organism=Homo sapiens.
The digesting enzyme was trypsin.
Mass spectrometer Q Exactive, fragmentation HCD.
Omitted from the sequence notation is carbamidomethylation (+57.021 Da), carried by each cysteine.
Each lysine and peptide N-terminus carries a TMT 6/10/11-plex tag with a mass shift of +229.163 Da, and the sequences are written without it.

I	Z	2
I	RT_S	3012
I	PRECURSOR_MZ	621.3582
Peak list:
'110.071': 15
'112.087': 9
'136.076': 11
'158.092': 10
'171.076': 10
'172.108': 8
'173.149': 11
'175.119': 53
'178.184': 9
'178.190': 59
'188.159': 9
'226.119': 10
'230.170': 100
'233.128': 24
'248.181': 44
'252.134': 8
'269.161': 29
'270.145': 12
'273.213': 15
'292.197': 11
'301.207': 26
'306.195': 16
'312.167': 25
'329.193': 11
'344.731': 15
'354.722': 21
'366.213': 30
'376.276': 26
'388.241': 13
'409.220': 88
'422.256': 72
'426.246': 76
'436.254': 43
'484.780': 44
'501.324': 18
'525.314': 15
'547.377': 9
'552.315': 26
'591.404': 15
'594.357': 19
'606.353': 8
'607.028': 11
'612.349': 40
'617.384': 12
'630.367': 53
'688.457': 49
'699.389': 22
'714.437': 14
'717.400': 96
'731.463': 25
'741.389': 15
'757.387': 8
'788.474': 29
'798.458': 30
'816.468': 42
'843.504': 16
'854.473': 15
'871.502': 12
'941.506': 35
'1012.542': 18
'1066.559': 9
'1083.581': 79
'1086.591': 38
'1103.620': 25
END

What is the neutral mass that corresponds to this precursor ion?
1240.702 Da, calculated as (m/z − 1.00728) × 2.

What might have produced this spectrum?
ASLESVPPGR
Posterior probability: 0.99
Competing matches: none

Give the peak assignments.
| m/z | ion |
|---|---|
| 112.087 | R-NH3 immonium |
| 158.092 | y1-NH3 |
| 175.119 | y1 |
| 230.170 | whole tag |
| 252.134 | int. PPG |
| 273.213 | a1 |
| 301.207 | b1 |
| 312.167 | y3-NH3 |
| 329.193 | y3 |
| 388.241 | b2 |
| 409.220 | y4-NH3 |
| 426.246 | y4 |
| 501.324 | b3 |
| 525.314 | y5 |
| 612.349 | y6 |
| 630.367 | b4 |
| 699.389 | b5-H2O |
| 717.400 | b5 |
| 741.389 | y7 |
| 788.474 | a6 |
| 798.458 | b6-H2O |
| 816.468 | b6 |
| 854.473 | y8 |
| 941.506 | y9 |

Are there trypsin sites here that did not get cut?
Missed cleavages: none.

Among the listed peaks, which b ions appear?
b1, b2, b3, b4, b5 and b6.

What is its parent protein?
Tensin-1 (TNS1, Q9HBL0), residues 907 to 916.